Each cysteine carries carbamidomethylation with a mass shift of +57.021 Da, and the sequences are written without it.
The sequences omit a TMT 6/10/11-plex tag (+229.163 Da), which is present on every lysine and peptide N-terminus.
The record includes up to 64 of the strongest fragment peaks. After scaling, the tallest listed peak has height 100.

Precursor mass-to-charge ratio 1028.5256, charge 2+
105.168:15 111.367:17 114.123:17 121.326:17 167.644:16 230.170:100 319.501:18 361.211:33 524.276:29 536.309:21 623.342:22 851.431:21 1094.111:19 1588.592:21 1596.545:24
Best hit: MYVNNMPDLNVCK - highly likely
Modifications: only the fixed ones
Chemical formula: C83[13C]8H148N20[15N]2O25S3
Error: +0.5 ppm
Intensity explained: 58%
What each peak is: tag ion = 230.170; b1+ = 361.211; b2+ = 524.276; y2+ = 536.309; b3+ = 623.342; b5+ = 851.431

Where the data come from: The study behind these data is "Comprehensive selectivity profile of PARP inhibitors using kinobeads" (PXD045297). The analysed material came from Homo sapiens. The sample: material: lysate mix of HEK293, K-562, HepG2 cells and placenta; method: kinobeads pull-down, TMT labelled. Enzyme used for proteolysis: trypsin.